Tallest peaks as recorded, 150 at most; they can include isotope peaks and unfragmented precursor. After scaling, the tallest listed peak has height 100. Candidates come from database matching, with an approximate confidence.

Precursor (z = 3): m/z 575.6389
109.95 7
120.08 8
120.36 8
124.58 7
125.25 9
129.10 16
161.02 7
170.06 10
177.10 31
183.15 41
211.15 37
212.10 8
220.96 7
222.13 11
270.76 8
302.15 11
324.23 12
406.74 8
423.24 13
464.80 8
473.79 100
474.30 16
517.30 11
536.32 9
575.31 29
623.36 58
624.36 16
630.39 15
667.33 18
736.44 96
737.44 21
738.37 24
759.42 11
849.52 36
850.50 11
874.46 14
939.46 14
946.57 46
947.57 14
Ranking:
#1 MHDVLAALDELLEAGK (highly likely)
Chemical formula: C75H125N19O25S
Error: +7.8 ppm
Share of listed intensity explained: 13%
Protein: Ribonuclease R (rnr, A0A4P6HIZ6)
Neutral mass: 1723.895 Da
Order not fixed by the main ion series: M1-A6, L12-K16
What each peak is:
129.10,y1-18
517.30,y5
630.39,y6
667.33,b6
738.37,b7
759.42,y7
874.46,y8
Apparently also in the isolation window: GFPLLSIFTR (2+, m/z 575.84): b3 302.15, y3 423.24, y4 536.32, y5 623.36, y6 736.44, y7 849.52, y8 946.57

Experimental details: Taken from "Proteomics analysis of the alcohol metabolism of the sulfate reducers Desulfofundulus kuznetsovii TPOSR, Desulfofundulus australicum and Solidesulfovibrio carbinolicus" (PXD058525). Sample details: material: cells; genotype: wild type; treatment: electron donor: methanol; dose: 20 mM; medium: sulfate basal medium with cobalt and vitamin B12; time: mid-exponential phase. The proteins underwent trypsin digestion. MS2 spectra: HCD, acquired on Orbitrap Exploris 480.